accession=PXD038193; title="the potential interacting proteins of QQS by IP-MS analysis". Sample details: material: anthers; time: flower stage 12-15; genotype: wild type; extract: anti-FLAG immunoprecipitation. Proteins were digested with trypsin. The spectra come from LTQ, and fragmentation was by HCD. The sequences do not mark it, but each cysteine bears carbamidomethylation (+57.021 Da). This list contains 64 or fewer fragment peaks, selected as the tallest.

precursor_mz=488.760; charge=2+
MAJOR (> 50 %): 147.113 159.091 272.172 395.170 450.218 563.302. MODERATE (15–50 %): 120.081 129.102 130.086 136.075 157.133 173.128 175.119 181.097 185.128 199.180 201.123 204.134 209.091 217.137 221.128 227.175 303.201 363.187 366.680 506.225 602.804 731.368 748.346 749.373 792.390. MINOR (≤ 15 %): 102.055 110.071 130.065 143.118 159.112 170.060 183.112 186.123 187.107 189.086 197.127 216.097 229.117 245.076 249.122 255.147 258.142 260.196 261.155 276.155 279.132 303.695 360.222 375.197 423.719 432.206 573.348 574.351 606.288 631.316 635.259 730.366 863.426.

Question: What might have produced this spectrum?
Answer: IASVMDVGGK
ID confidence: 99%

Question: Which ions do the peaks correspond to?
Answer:
| m/z | ion |
|---|---|
| 147.11 | y1 |
| 204.13 | y2 |
| 261.16 | y3 |
| 360.22 | y4 |
| 606.29 | y6 |
| 792.39 | y8 |
| 863.43 | y9 |
| 185.13 | b2 |
| 129.10 | y1-H2O |
| 130.09 | y1-NH3 |
| 186.12 | y2-H2O |
| 187.11 | y2-NH3 |
| 157.13 | a2 |

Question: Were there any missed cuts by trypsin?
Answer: No, none.

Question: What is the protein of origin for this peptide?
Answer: Hydroxymethylglutaryl-CoA synthase (HMGS, P54873), residues 382 to 391 (shared; other genes: 1).

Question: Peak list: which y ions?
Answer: y1, y2, y3, y4, y6, y8 and y9.